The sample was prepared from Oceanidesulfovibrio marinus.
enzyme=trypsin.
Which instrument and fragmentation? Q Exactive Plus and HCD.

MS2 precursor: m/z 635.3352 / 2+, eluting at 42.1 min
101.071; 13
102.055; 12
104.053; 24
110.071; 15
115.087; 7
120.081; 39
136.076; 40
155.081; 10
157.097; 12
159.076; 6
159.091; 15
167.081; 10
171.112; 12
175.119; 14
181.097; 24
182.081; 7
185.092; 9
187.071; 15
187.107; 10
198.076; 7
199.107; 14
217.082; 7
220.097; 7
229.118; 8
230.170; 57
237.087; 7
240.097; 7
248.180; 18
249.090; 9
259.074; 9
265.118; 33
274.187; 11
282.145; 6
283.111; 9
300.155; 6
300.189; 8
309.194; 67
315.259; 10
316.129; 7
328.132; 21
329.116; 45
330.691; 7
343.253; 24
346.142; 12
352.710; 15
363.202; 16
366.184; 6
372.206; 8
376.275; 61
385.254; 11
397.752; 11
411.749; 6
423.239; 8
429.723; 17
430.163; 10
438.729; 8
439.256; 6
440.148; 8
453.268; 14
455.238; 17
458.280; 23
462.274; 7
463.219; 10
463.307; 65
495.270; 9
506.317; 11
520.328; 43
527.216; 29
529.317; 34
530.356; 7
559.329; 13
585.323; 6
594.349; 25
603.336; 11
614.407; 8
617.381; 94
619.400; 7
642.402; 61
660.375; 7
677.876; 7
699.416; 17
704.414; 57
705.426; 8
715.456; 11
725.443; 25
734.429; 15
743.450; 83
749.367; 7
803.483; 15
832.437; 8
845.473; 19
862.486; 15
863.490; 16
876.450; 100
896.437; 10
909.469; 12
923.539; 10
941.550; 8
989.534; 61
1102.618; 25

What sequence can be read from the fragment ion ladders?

Precursor (2+) at m/z 635.3352: neutral mass 1268.656 Da.

Beginning at water plus a proton (19.018), read the y ions from the C-terminus:
y1 182.081: +163.063 = Y
y2 329.116: +147.035 = M(+15.99)
y3 430.163: +101.047 = T
y4 527.216: +97.053 = P
From the last y ion up to MH+: 742.45 = an unassigned stretch

From a start of one proton (1.007), the b ions read from the N-terminal end:
b1 343.253: +342.246 = L/I with the terminal +229.16
b2 458.280: +115.027 = D
b3 529.317: +71.037 = A
b4 642.402: +113.085 = L/I
b5 743.450: +101.048 = T
b7 941.550: +198.100 = maybe P + T; order not shown
What remains between the final b ion and the whole peptide (MH+, less water)? 310.10 = maybe M(+15.99) + Y; order not shown

Calculated mass 1268.653 Da; matched peptide [+229.1629]-IDALTPTM[+15.9949]Y. These steps cannot tell L from I.

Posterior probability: 99%
Explained peaks: 104.05 imm(M), 136.08 imm(Y), 182.08 y1, 230.17 whole tag, 265.12 y2-CH4SO, 300.16 int. DAL, 315.26 a1, 328.13 int. PTM[+15.9949]-H2O, 329.12 y2, 343.25 b1, 346.14 int. PTM[+15.9949], 430.16 y3, 458.28 b2, 463.22 y4-CH4SO, 527.22 y4, 529.32 b3, 603.34 precursor-CH4SO++, 614.41 a4, 642.40 b4, 715.46 a5, 725.44 b5-H2O, 743.45 b5, 923.54 b7-H2O, 941.55 b7